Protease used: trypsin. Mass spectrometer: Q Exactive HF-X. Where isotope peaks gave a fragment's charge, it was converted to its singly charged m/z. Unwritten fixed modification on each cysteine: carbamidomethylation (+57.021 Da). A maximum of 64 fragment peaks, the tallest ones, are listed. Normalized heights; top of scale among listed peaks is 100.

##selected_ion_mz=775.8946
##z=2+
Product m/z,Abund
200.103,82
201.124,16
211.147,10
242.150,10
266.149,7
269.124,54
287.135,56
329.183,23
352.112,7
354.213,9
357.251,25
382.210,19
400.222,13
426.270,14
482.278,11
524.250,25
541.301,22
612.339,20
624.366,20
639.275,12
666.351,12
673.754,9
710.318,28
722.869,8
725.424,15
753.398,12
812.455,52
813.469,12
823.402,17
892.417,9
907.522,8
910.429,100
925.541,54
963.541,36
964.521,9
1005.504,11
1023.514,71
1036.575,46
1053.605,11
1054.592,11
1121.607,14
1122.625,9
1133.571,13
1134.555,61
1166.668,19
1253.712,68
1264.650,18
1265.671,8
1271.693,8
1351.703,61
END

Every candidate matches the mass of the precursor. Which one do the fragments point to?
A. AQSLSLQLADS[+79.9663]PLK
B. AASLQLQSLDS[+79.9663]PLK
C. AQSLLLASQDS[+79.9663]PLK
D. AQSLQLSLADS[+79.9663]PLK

AQSLQLSLADS[+79.9663]PLK, choice D. Tally of matched b and y ions: 10 for A, 3 for B, 8 for C and 12 for D.

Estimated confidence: 0.99
Peaks accounted for: 357.251 (y3+) | 524.250 (y4+) | 639.275 (y5+) | 710.318 (y6+) | 823.402 (y7+) | 910.429 (y8+) | 1023.514 (y9+) | 1264.650 (y11+) | 1351.703 (y12+) | 200.103 (b2+) | 287.135 (b3+) | 400.222 (b4+) | 426.270 (y4-H3PO4+) | 541.301 (y5-H3PO4+) | 612.339 (y6-H3PO4+) | 725.424 (y7-H3PO4+) | 812.455 (y8-H3PO4+) | 892.417 (y8-H2O+) | 925.541 (y9-H3PO4+) | 1005.504 (y9-H2O+) | 1053.605 (y10-H3PO4+) | 1133.571 (y10-H2O+) | 1134.555 (y10-NH3+) | 1166.668 (y11-H3PO4+) | 1253.712 (y12-H3PO4+) | 269.124 (b3-H2O+) | 382.210 (b4-H2O+) | 201.124 (internal SL) | 211.147 (internal PL) | 242.150 (internal LQ) | 329.183 (internal QSL)